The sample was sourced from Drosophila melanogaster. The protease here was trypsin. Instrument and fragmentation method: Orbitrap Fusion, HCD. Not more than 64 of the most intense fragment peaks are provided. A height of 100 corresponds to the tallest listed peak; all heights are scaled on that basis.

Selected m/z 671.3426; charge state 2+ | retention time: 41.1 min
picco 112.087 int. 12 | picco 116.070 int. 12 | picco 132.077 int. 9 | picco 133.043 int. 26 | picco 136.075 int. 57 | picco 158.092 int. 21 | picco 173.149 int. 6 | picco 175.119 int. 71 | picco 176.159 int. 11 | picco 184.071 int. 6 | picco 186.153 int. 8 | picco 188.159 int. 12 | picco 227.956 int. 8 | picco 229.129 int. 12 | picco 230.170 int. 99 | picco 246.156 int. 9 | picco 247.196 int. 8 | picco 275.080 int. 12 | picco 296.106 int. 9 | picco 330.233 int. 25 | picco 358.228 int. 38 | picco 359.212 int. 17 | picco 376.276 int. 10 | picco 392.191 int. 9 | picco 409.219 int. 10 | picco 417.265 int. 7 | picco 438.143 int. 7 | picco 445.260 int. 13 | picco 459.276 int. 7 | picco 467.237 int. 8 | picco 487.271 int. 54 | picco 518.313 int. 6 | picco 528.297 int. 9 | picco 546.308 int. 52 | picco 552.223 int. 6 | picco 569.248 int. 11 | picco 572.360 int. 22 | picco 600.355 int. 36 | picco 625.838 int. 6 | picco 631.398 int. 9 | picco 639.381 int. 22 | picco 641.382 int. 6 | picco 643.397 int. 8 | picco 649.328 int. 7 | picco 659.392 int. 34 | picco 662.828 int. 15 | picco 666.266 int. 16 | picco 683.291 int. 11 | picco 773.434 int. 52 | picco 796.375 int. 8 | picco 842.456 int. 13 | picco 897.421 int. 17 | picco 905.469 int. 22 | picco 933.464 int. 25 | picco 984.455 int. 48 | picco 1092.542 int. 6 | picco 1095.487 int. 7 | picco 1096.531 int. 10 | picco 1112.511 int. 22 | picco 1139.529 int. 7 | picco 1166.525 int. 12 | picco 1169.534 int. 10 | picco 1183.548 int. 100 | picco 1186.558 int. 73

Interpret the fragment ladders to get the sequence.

The precursor's neutral mass is 1340.671 Da, given m/z 671.3426 and charge 2+.

y series (read from the C-terminus; start 19.018, water plus a proton):
y1 175.119: +156.101 = R
y2 246.156: +71.037 = A
y3 409.219: +163.063 = Y
y4 569.248: +160.029 = C(+57.02)
y5 683.291: +114.043 = N
y6 796.375: +113.084 = L/I
y7 897.421: +101.046 = T
y8 984.455: +87.034 = S
From the last y ion to the intact peptide (MH+): 357.22 = Q with the terminal +229.16

The b-ion series, read from the N-terminus, with a start of 1.007 (one proton):
b1 358.228: +357.221 = Q with the terminal +229.16
b2 445.260: +87.032 = S
b3 546.308: +101.048 = T
b4 659.392: +113.084 = L/I
b5 773.434: +114.042 = N
b6 933.464: +160.030 = C(+57.02)
b7 1096.531: +163.067 = Y
Last b ion to whole peptide (MH+, less water): 227.14 = a gap that may be A + R, or L/I + N, or Q + V (this step gives no order)

The peptide comes out as (+229.16)-QSTINC(+57.02)YAR, calculated mass 1340.671 Da. The steps do not tell L from I, so the letters chosen there are not shown by the ladders.

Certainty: 99%
Annotation:
  230.170 tag ion
  175.119 y1
  136.075 imm. Y
  546.308 b3
  773.434 b5
  984.455 y8
  358.228 b1
  659.392 b4
  133.043 imm. C(cam)
  933.464 b6
  330.233 a1
  905.469 a6
  158.092 y1-NH3
  897.421 y7
  666.266 y5-NH3
  662.828 precursor-NH3²⁺
  445.260 b2
  229.129 y2-NH3
  112.087 imm. R-NH3
  275.080 internal NC(+57.02)
  569.248 y4
  683.291 y5
  1096.531 b7
  409.219 y3
  528.297 b3-H2O
  631.398 a4
  246.156 y2
  392.191 y3-NH3
  796.375 y6
  417.265 a2
  438.143 internal NC(+57.02)Y
  641.382 b4-H2O
  552.223 y4-NH3
  518.313 a3